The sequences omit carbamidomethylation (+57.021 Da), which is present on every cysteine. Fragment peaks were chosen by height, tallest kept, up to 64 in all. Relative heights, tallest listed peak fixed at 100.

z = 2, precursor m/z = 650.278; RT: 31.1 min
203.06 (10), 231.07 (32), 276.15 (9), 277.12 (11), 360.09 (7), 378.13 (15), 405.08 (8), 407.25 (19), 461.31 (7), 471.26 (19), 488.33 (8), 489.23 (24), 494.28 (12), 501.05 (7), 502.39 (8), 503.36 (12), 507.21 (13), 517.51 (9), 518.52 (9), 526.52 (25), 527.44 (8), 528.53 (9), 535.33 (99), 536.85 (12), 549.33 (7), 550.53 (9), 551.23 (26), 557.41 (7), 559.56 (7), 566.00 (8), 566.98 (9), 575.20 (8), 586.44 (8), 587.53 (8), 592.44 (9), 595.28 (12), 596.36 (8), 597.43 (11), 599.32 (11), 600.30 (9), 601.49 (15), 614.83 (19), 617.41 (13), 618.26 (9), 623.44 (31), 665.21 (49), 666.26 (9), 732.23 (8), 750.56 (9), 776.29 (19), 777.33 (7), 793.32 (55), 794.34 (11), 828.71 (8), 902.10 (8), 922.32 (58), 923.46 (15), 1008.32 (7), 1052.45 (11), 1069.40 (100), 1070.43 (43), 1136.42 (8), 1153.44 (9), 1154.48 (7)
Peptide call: TEFEQNGSMEK
Certainty: confident
Could also be: nothing close
Calculated mass: 1298.5449 Da; Explained intensity: 63%; Measured neutral mass: 1298.541 Da
Fragment ions:
203.06 10 a2
231.07 32 b2
276.15 9 y2
277.12 11 unknown
360.09 7 b3-H2O
378.13 15 b3
405.08 8 unknown
407.25 19 y3
461.31 7 unknown
471.26 19 unknown
488.33 8 unknown
489.23 24 b4-H2O
494.28 12 y4
501.05 7 unknown
502.39 8 unknown
503.36 12 unknown
507.21 13 b4
517.51 9 unknown
518.52 9 unknown
526.52 25 unknown
527.44 8 unknown
528.53 9 unknown
535.33 99 y9^2
536.85 12 unknown
549.33 7 unknown
550.53 9 unknown
551.23 26 y5
557.41 7 unknown
559.56 7 unknown
566.00 8 unknown
566.98 9 unknown
575.20 8 unknown
586.44 8 unknown
587.53 8 unknown
592.44 9 unknown
595.28 12 unknown
596.36 8 unknown
597.43 11 unknown
599.32 11 unknown
600.30 9 unknown
601.49 15 unknown
614.83 19 unknown
617.41 13 unknown
618.26 9 unknown
623.44 31 unknown
665.21 49 y6
666.26 9 y6 M+1
732.23 8 b6-NH3
750.56 9 unknown
776.29 19 y7-NH3
777.33 7 y7-NH3 M+1
793.32 55 y7
794.34 11 y7 M+1
828.71 8 unknown
902.10 8 unknown
922.32 58 y8
923.46 15 y8 M+1
1008.32 7 unknown
1052.45 11 y9-NH3
1069.40 100 y9
1070.43 43 y9 M+1
1136.42 8 b10-NH3
1153.44 9 b10
1154.48 7 b10 M+1

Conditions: Late-log promastigotes were incubated 16 h in serum-free BHT. The supernatant was filtered and ultracentrifuged at 100,000 x g. The pellet was concentrated by short SDS-PAGE, in-gel trypsin digested, desalted on C18, and analysed by reversed-phase LC-MS/MS on an LTQ Orbitrap Velos. The sample: organism: Lotmaria passim; material: extracellular polymeric substances with extracellular vesicles from promastigotes; time: late-log phase; extract: 100,000 x g ultracentrifugation pellet, in-gel trypsin digest. The proteins underwent trypsin digestion. Run on LTQ Orbitrap Velos, fragmented with CID. MS2 resolution: low (0.5 m/z tolerance).